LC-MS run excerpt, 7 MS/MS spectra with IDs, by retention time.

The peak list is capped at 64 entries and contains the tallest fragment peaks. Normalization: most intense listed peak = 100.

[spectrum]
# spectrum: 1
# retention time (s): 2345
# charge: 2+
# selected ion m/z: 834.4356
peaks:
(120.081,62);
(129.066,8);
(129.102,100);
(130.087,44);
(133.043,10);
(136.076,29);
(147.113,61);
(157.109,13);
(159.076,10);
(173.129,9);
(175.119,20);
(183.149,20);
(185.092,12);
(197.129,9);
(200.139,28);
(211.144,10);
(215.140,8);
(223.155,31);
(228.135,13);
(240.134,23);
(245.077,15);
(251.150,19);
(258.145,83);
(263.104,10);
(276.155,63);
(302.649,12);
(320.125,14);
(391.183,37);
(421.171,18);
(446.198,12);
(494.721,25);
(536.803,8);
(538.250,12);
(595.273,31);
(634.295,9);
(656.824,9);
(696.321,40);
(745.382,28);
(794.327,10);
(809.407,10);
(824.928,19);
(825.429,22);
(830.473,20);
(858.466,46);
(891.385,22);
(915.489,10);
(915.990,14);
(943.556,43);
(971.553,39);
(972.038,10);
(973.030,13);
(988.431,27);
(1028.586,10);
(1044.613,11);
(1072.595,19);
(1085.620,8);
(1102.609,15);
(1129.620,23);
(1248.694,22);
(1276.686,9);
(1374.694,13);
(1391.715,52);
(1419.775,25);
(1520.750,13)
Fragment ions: 147.113 -> y1 +K, 276.155 -> y2 +E, 391.183 -> y3 +D, 538.250 -> y4 +F, 595.273 -> y5 +G, 696.321 -> y6 +T, 809.407 -> y7 +I, 745.382 -> b7, 858.466 -> b8 +L, 971.553 -> b9 +I, 1072.595 -> b10 +T, 536.803 -> b10++, 1129.620 -> b11 +G, 1276.686 -> b12 +F, 1391.715 -> b13 +D, 1520.750 -> b14 +E, 129.102 -> y1-H2O, 130.087 -> y1-NH3, 258.145 -> y2-H2O, 1374.694 -> b13-NH3, 830.473 -> a8, 943.556 -> a9, 1248.694 -> a12, 824.928 -> p-H2O++, 825.429 -> p-NH3++, 159.076 -> int TG, 197.129 -> int IT-H2O, 215.140 -> int IT, 245.077 -> int DE, 263.104 -> int FD, 320.125 -> int GFD, 421.171 -> int TGFD, 120.081 -> imm F
Candidate: RPFGVGMLITGFDEK selected as M+1
Certainty: confident
Explained intensity: 67%
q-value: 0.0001
Protein: Proteasome subunit alpha type (EmuJ_000750500, A0A068Y9N0)
Measured neutral mass: 1666.857 Da (M+1 peak)

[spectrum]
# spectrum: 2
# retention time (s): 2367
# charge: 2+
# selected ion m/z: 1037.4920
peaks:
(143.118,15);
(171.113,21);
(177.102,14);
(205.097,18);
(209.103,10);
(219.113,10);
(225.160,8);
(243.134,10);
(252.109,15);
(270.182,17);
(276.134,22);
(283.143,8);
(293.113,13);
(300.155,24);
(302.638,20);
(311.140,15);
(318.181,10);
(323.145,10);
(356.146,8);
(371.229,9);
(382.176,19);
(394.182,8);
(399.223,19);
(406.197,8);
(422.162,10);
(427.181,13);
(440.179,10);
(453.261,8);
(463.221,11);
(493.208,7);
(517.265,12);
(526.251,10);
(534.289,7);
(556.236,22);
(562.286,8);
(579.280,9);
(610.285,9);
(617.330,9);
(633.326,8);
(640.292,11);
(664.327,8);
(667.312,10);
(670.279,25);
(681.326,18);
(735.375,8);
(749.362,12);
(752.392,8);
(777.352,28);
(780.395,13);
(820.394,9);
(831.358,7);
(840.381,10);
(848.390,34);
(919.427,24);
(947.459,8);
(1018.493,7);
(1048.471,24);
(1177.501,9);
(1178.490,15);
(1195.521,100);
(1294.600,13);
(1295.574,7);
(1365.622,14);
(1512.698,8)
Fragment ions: 556.236 -> y5, 670.279 -> y6 +N, 840.381 -> y8 +AV, 1195.521 -> y11 +PEE, 1294.600 -> y12 +V, 1365.622 -> y13 +A, 1512.698 -> y14 +F, 270.182 -> b3 +VGL, 399.223 -> b4 +E, 562.286 -> b5 +Y, 780.395 -> b7 +FA, 1177.501 -> y11-H2O, 1178.490 -> y11-NH3, 371.229 -> a4, 534.289 -> a5, 752.392 -> a7, 300.155 -> int GLE, 318.181 -> int FAV, 323.145 -> int NHA, 356.146 -> int PEE, 382.176 -> int YFA, 394.182 -> int NHAA, 406.197 -> int LEY, 427.181 -> int PEEA, 440.179 -> int EYF, 463.221 -> int GLEY, 526.251 -> int PEEAV, 640.292 -> int PEEAVN
Candidate: VGLEYFAVPEEAVNHAAEE
Certainty: confident
Explained intensity: 48%
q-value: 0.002
Protein: Hypoxanthine phosphoribosyltransferase (EmuJ_000758800, A0A068YCV1)
Measured neutral mass: 2072.969 Da

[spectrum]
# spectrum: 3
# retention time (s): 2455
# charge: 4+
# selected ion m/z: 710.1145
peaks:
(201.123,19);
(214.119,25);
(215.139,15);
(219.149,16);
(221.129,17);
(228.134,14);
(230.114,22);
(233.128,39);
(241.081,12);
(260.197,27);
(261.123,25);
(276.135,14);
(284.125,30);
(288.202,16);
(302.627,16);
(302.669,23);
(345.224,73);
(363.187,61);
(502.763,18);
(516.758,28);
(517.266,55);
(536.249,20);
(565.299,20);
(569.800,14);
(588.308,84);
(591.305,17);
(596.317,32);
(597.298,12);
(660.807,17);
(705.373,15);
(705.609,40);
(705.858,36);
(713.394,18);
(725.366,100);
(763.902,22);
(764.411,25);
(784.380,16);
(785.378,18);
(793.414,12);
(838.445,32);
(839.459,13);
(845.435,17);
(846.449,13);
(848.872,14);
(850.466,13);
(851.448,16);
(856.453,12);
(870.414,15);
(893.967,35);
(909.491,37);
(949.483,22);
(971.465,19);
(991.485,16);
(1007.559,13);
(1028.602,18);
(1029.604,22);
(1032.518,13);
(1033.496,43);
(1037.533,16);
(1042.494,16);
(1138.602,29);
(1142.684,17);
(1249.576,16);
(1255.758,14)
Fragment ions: 345.224 -> y3 +LGR, 517.266 -> y5 +GD, 588.308 -> y6 +A, 725.366 -> y7 +H, 363.187 -> y7++, 838.445 -> y8 +I, 909.491 -> y9 +A, 1037.533 -> y10 +Q, 1138.602 -> y11 +T, 569.800 -> y11++, 763.902 -> y14++ +FQL, 845.435 -> y15++ +Y, 893.967 -> y16++ +P, 596.317 -> y16+++, 241.081 -> b2-NH3, 597.298 -> b5-NH3, 1032.518 -> b9-H2O, 1033.496 -> b9-NH3, 516.758 -> b9-H2O++, 784.380 -> b13-H2O++, 991.485 -> b17-NH3++, 230.114 -> a2, 705.373 -> p-H2O++++, 705.609 -> p-NH3++++, 215.139 -> int LT, 233.128 -> int PY-CO, 261.123 -> int PY, 276.135 -> int FQ, 536.249 -> int PYFQ, 705.858 -> p-NH3++++ isotope
Candidate: QEDLKDALHPYFQLTQAIHAGDLGR selected as M+1
Certainty: fairly confident
Explained intensity: 62%
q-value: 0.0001
Protein: 26S proteasome regulatory subunit RPN3 (EmuJ_000395500, A0A068Y3Q4)
Measured neutral mass: 2836.429 Da (M+1 peak)

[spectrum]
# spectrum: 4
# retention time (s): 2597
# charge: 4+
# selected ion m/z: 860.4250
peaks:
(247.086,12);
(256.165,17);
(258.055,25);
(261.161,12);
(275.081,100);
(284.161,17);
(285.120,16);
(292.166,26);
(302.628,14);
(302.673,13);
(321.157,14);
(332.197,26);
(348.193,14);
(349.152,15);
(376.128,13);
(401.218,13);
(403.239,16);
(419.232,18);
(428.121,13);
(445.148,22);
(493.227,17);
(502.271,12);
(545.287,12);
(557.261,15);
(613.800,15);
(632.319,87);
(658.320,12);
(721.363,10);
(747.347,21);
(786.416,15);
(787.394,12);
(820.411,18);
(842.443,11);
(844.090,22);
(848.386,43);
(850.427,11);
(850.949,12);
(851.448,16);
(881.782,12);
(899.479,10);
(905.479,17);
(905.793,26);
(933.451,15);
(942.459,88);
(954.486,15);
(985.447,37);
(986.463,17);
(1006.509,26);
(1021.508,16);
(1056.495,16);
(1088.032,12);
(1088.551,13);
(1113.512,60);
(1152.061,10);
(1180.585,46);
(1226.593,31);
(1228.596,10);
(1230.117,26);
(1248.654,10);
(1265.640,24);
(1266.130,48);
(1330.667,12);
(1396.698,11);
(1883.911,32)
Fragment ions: 545.287 -> y4, 632.319 -> y5 +S, 747.347 -> y6 +D, 848.386 -> y7 +T, 985.447 -> y8 +H, 493.227 -> y8++, 1056.495 -> y9 +A, 1113.512 -> y10 +G, 557.261 -> y10++, 1226.593 -> y11 +I, 613.800 -> y11++, 1396.698 -> y13 +GI, 1883.911 -> y18, 942.459 -> y18++, 1006.509 -> y19++ +K, 1088.032 -> y20++ +Y, 1152.061 -> y22++ +GA, 1180.585 -> y23++ +G, 787.394 -> y23+++, 1230.117 -> y24++ +V, 820.411 -> y24+++, 1265.640 -> y25++ +A, 844.090 -> y25+++, 881.782 -> y26+++ +I, 905.479 -> y27+++ +A, 954.486 -> y28+++ +F, 275.081 -> b2 +NC[Carbamidomethyl], 376.128 -> b3 +T, 933.451 -> y18-H2O++, 258.055 -> b2-NH3, 445.148 -> b4-H2O, 247.086 -> a2, 256.165 -> int AIA, 261.161 -> int LF, 292.166 -> int YK, 332.197 -> int LFA, 348.193 -> int SLF, 349.152 -> int GGAY, 419.232 -> int SLFA
Candidate: NC[Carbamidomethyl]TSLFAIAVGGAYKPGEGFGIIGAHTDSPC[Carbamidomethyl]LR selected as M+2
Certainty: confident
Explained intensity: 74%
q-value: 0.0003
Protein: Aspartyl aminopeptidase (EmuJ_001083400, A0A068YIJ3)
Measured neutral mass: 3437.671 Da (M+2 peak)

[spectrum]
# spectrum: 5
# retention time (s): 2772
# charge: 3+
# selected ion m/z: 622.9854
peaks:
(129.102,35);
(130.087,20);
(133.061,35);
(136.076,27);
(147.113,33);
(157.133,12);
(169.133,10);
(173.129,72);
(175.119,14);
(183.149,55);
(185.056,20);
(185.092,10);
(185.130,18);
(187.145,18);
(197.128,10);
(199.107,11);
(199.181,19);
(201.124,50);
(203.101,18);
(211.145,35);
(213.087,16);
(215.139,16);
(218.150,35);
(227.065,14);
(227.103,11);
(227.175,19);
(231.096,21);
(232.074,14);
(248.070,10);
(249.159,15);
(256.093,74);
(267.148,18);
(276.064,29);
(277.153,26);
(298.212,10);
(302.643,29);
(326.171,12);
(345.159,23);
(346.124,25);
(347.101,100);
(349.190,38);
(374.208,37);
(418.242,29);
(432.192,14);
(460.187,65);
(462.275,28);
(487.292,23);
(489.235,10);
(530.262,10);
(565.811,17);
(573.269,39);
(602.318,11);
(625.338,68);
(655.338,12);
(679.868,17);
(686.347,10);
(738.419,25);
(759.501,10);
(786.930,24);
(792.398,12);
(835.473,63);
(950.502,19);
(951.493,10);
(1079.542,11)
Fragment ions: 147.113 -> y1 +K, 218.150 -> y2 +A, 349.190 -> y3 +M, 462.275 -> y4 +L, 625.338 -> y5 +Y, 738.419 -> y6 +I, 835.473 -> y7 +P, 418.242 -> y7++, 950.502 -> y8 +D, 1079.542 -> y9 +E, 276.064 -> b2 +DC[Carbamidomethyl], 347.101 -> b3 +A, 460.187 -> b4 +I, 573.269 -> b5 +L, 686.347 -> b6 +L, 129.102 -> y1-H2O, 130.087 -> y1-NH3, 201.124 -> y2-NH3, 786.930 -> y14-H2O++, 248.070 -> a2, 432.192 -> a4, 157.133 -> int AI-CO, 183.149 -> int PI-CO, 185.092 -> int DP-CO, 185.130 -> int AI, 187.145 -> int LT-CO, 197.128 -> int LT-H2O, 199.181 -> int IL-CO, 203.101 -> int TE-CO, 211.145 -> int PI, 213.087 -> int DP, 215.139 -> int LT, 227.175 -> int IL, 231.096 -> int TE, 232.074 -> int C[Carbamidomethyl]A, 249.159 -> int IY-CO, 277.153 -> int IY, 298.212 -> int AIL, 326.171 -> int DPI, 345.159 -> int C[Carbamidomethyl]AI, 346.124 -> int TED, 374.208 -> int PIY, 487.292 -> int PIYL, 489.235 -> int DPIY, 136.076 -> imm Y
Candidate: DC[Carbamidomethyl]AILLTEDPIYLMAK selected as M+1
Certainty: confident
Explained intensity: 75%
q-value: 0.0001
Protein: Annexin (EmuJ_000193700, A0A087W0H7)
Measured neutral mass: 1865.934 Da (M+1 peak)

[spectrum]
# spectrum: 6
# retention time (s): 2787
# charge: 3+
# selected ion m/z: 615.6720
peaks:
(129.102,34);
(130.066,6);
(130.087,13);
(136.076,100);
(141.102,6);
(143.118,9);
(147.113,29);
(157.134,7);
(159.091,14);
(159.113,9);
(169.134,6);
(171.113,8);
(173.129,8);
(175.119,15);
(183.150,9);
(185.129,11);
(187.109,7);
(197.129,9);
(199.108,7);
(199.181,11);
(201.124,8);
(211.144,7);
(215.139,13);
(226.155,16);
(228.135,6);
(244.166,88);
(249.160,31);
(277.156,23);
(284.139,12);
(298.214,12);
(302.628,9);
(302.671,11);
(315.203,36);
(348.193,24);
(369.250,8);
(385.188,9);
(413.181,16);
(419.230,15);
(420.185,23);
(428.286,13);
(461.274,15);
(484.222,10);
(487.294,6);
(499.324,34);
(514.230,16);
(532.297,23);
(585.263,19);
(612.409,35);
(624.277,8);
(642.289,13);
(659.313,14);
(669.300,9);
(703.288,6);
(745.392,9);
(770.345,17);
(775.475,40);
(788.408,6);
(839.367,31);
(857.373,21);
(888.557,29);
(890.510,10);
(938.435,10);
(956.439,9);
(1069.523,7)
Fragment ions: 147.113 -> y1 +K, 244.166 -> y2 +P, 315.203 -> y3 +A, 428.286 -> y4 +L, 499.324 -> y5 +A, 612.409 -> y6 +L, 775.475 -> y7 +Y, 888.557 -> y8 +L, 199.108 -> b2 +TP, 385.188 -> b3 +W, 514.230 -> b4 +E, 585.263 -> b5 +A, 642.289 -> b6 +G, 770.345 -> b7 +Q, 857.373 -> b8 +S, 956.439 -> b9 +V, 1069.523 -> b10 +L, 129.102 -> y1-H2O, 130.087 -> y1-NH3, 226.155 -> y2-H2O, 624.277 -> b6-H2O, 839.367 -> b8-H2O, 938.435 -> b9-H2O, 171.113 -> a2, 157.134 -> int LA-CO, 159.113 -> int SV-CO, 185.129 -> int LA, 187.109 -> int SV, 249.160 -> int LY-CO, 277.156 -> int LY, 284.139 -> int PW, 298.214 -> int LAL, 348.193 -> int YLA, 369.250 -> int LALA, 413.181 -> int PWE, 461.274 -> int LYLA, 484.222 -> int PWEA, 669.300 -> int PWEAGQ, 136.076 -> imm Y, 159.091 -> imm W
Candidate: TPWEAGQSVLYLALAPK selected as M+1
Certainty: confident
Explained intensity: 78%
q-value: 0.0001
Protein: Retinol dehydrogenase 11 (EmuJ_000422100, A0A068Y493)
Measured neutral mass: 1843.994 Da (M+1 peak)

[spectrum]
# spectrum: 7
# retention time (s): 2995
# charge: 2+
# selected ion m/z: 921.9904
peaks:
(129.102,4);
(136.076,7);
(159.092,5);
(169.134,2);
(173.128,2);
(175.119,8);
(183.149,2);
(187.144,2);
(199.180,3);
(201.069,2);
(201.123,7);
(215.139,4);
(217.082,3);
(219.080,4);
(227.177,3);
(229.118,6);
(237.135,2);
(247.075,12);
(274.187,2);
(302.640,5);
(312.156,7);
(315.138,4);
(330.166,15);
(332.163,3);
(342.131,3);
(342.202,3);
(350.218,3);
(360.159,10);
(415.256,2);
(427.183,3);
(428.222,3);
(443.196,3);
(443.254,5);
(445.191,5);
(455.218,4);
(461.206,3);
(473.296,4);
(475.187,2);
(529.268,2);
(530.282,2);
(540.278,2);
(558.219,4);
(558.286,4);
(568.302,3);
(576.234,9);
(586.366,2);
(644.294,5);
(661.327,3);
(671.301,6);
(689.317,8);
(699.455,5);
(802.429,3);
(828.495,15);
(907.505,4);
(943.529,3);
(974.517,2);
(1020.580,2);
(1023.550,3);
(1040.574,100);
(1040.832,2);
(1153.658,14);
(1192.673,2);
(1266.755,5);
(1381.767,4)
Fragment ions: 175.119 -> y1 +R, 274.187 -> y2 +V, 586.366 -> y5 +IAQ, 699.455 -> y6 +L, 828.495 -> y7 +E, 943.529 -> y8 +D, 1040.574 -> y9 +P, 1153.658 -> y10 +I, 1381.767 -> y12 +DL, 247.075 -> b2 +MD, 360.159 -> b3 +L, 461.206 -> b4 +T, 576.234 -> b5 +D, 689.317 -> b6 +L, 1023.550 -> y9-NH3, 443.196 -> b4-H2O, 558.219 -> b5-H2O, 671.301 -> b6-H2O, 219.080 -> a2, 332.163 -> a3, 661.327 -> a6, 187.144 -> int LT-CO, 199.180 -> int LI-CO, 201.123 -> int DL-CO, 215.139 -> int LT, 217.082 -> int TD, 227.177 -> int LI, 229.118 -> int DL, 312.156 -> int DLT-H2O, 330.166 -> int DLT, 342.131 -> int PDE, 342.202 -> int DLI, 443.254 -> int LTDL, 445.191 -> int DLTD, 455.218 -> int IPDE, 568.302 -> int PDELI
Candidate: MDLTDLIPDELIAQVR selected as M+1
Certainty: confident
Explained intensity: 77%
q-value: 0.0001
Protein: Nucleolar protein 58 (EmuJ_000897200, A0A068YGH8)
Measured neutral mass: 1841.966 Da (M+1 peak)

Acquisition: The sample comes from Echinococcus multilocularis. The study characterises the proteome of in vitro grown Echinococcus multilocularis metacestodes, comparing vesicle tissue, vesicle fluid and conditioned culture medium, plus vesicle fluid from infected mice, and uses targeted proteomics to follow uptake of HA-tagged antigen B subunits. The proteins had been digested by trypsin. MS2 fragmentation method: HCD.